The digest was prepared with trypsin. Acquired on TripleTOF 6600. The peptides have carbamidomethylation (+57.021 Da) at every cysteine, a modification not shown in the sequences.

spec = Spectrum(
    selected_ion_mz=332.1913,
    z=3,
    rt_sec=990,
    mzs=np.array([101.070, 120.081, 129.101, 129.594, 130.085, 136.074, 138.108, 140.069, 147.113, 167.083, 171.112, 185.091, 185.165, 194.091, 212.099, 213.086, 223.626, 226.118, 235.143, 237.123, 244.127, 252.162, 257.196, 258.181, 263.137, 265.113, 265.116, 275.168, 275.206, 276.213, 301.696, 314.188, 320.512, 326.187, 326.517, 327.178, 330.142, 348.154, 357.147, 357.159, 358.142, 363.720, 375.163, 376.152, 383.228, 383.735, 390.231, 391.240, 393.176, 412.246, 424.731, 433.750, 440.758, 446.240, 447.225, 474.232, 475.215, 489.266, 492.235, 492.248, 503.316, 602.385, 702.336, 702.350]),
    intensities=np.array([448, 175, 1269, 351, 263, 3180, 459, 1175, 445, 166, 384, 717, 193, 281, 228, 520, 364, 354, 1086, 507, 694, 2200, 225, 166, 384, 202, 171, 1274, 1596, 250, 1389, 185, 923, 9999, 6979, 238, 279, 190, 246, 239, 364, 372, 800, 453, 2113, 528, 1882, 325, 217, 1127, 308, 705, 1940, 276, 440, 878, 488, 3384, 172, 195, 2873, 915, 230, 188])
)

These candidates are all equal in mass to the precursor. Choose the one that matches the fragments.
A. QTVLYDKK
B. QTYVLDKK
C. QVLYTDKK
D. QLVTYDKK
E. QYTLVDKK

Select B (QTYVLDKK). Matched fragment ions of the b and y series: 7 for A, 13 for B, 6 for C, 6 for D and 9 for E.

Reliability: 0.99
Ions assigned:
326.187	precursor-H2O+++
326.517	precursor-NH3+++
136.074	immonium Y
503.316	y4
252.162	y4++
383.228	y6++
390.231	y3
275.206	y2
301.696	y5++
129.101	y1-H2O
235.143	internal-YV-CO
602.385	y5
474.232	b4-H2O
375.163	b3-H2O
433.750	y7++
244.127	internal-DK
383.735	y6++ M+1
213.086	b2-NH3
237.123	internal-TY-CO
475.215	b4-NH3
138.108	y2++
376.152	b3-NH3
101.070	a1
147.113	y1
263.137	internal-YV
129.594	y2-NH3++
391.240	y3 M+1
424.731	b7++
130.085	y1-NH3
276.213	y2 M+1
212.099	b2-H2O
257.196	y2-H2O
393.176	b3
492.248	b4
702.350	b6-H2O
265.116	internal-TY
258.181	y2-NH3